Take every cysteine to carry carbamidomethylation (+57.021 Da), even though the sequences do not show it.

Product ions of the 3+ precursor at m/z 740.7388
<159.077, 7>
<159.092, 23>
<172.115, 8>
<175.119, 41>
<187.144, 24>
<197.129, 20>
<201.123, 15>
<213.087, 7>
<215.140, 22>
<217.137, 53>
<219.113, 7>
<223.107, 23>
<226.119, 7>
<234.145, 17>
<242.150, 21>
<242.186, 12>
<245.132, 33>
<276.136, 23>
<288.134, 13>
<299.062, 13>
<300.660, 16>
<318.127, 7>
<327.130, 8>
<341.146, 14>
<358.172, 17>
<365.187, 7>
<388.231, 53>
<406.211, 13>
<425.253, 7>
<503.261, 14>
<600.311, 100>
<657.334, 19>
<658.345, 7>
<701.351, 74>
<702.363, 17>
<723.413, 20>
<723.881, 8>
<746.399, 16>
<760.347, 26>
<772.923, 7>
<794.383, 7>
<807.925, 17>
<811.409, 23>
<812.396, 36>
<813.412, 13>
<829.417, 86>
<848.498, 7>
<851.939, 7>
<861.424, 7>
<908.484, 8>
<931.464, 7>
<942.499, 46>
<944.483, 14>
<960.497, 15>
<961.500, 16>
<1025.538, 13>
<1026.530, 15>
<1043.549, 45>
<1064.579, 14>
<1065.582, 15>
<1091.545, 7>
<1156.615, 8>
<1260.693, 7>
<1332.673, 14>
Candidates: {"LKAAVFAFSEITIQTPDNVR": 0.99}
Modified residues: none
Monoisotopic mass: 2219.1950 Da
Error: -0.2 ppm
Explained intensity: 59%
Backbone bonds with an ion: 11 of 19
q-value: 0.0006
Protein: Alpha-2-macroglobulin (DPMN_107739, A0A9D4K7I7)
Position in protein: 174-193
Measured neutral mass: 2219.195 Da
Residues the ladder does not order: L1-K2, A3-F8, S9-E10, N18-V19
Peak annotations:
<159.077, 7> <unknown>
<159.092, 23> <unknown>
<172.115, 8> <unknown>
<175.119, 41> <y1>
<187.144, 24> <int(IT-CO)>
<197.129, 20> <int(IT-H2O)>
<201.123, 15> <unknown>
<213.087, 7> <int(PD)>
<215.140, 22> <int(IT)>
<217.137, 53> <unknown>
<219.113, 7> <int(FA)>
<223.107, 23> <unknown>
<226.119, 7> <unknown>
<234.145, 17> <unknown>
<242.150, 21> <int(IQ)>
<242.186, 12> <b2>
<245.132, 33> <unknown>
<276.136, 23> <unknown>
<288.134, 13> <unknown>
<299.062, 13> <unknown>
<300.660, 16> <y5++>
<318.127, 7> <unknown>
<327.130, 8> <int(PDN)>
<341.146, 14> <unknown>
<358.172, 17> <unknown>
<365.187, 7> <unknown>
<388.231, 53> <y3>
<406.211, 13> <y7-H2O++>
<425.253, 7> <unknown>
<503.261, 14> <y4>
<600.311, 100> <y5>
<657.334, 19> <unknown>
<658.345, 7> <unknown>
<701.351, 74> <y6>
<702.363, 17> <unknown>
<723.413, 20> <unknown>
<723.881, 8> <unknown>
<746.399, 16> <unknown>
<760.347, 26> <unknown>
<772.923, 7> <unknown>
<794.383, 7> <unknown>
<807.925, 17> <unknown>
<811.409, 23> <y7-H2O>
<812.396, 36> <y7-NH3>
<813.412, 13> <unknown>
<829.417, 86> <y7>
<848.498, 7> <b8>
<851.939, 7> <unknown>
<861.424, 7> <unknown>
<908.484, 8> <b17-NH3++>
<931.464, 7> <unknown>
<942.499, 46> <y8>
<944.483, 14> <unknown>
<960.497, 15> <unknown>
<961.500, 16> <unknown>
<1025.538, 13> <y9-H2O>
<1026.530, 15> <y9-NH3>
<1043.549, 45> <y9>
<1064.579, 14> <b10>
<1065.582, 15> <b10 iso1>
<1091.545, 7> <unknown>
<1156.615, 8> <y10>
<1260.693, 7> <b12-H2O>
<1332.673, 14> <unknown>

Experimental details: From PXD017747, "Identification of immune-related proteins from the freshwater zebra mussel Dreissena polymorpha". Source species: Dreissena polymorpha. Proteolysis: trypsin. Recorded on Q Exactive HF.